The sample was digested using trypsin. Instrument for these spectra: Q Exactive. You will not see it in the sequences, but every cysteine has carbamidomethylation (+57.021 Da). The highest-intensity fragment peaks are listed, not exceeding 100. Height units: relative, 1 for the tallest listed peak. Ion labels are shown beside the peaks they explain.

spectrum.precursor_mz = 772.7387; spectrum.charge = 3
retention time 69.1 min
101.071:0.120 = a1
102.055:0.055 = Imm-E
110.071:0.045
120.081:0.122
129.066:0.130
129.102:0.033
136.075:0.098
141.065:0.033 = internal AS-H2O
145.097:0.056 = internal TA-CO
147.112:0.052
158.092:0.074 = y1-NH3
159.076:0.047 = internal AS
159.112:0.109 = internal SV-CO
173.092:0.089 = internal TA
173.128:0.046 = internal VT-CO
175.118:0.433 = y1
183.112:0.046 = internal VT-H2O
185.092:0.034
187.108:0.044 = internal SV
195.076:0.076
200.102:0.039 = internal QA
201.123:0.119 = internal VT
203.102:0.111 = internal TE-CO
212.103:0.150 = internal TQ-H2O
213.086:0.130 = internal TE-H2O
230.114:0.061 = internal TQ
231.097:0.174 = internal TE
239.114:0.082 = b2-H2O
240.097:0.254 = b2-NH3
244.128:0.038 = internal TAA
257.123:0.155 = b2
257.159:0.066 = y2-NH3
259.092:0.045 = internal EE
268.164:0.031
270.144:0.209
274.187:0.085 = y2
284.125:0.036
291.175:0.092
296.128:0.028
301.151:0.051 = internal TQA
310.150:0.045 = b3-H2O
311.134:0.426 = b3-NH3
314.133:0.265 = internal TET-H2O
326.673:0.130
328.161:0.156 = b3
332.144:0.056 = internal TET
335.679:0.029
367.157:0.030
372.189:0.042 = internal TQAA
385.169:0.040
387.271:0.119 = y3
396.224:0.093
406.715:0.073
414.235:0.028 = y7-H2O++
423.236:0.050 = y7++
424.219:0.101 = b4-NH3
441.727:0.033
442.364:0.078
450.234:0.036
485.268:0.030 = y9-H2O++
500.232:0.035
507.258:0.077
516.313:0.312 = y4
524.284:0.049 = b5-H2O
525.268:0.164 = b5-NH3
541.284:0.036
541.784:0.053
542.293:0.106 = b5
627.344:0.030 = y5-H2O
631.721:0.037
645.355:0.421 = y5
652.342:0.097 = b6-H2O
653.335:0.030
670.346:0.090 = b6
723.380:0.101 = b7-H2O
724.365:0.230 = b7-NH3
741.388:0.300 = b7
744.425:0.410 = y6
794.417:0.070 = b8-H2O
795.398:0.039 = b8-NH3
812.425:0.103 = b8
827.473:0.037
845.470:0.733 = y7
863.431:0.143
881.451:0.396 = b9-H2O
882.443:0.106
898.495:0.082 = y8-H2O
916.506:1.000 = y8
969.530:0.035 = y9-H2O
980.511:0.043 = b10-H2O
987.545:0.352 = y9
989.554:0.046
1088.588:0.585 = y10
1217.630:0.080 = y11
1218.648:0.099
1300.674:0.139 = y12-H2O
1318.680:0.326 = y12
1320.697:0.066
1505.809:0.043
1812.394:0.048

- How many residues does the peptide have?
  Number of residues: 22.

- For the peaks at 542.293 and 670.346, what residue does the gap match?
  gap=128.053; residue=glutamine (Q); residue mass=128.059

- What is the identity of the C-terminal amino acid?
  R = arginine.

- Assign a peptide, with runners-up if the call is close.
  QQALTQAASVTETAATVEEIVR
Conf.: 99%

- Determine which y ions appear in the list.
  y1, y2, y3, y4, y5, y6, y7, y8, y9, y10, y11 and y12.

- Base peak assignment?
  The ion y8 gives the peak at m/z 916.506; it corresponds to the last 8 residues (ATVEEIVR), charge 1+.

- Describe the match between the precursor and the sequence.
  Calculated m/z 772.7396 implies an error of -1.1 ppm.

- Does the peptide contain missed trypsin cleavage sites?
  No, none.